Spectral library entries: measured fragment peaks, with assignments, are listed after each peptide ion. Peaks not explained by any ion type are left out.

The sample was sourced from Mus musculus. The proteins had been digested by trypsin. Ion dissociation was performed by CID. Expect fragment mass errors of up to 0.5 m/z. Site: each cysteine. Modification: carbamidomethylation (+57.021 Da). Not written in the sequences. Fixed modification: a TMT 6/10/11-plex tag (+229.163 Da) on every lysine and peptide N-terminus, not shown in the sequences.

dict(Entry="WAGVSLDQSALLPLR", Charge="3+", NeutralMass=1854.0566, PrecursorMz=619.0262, msms=[(385.2,74.6,"y3"),(386.2,15.7,"y3 M+1"),(416.2,2.2,"b1"),(498.3,36.0,"y4"),(499.2,11.0,"y4 M+1"),(544.0,9.3,"b8++"),(578.4,23.2,"b9-H2O++"),(587.5,20.9,"b9++"),(611.2,22.2,"y5"),(612.8,35.1,"prec-H2O+++"),(643.4,13.5,"b4"),(679.5,100.0,"b11++"),(682.4,5.8,"y6"),(683.3,3.0,"y6 M+1"),(735.7,83.1,"b12++")])
Confidence: firm, 99%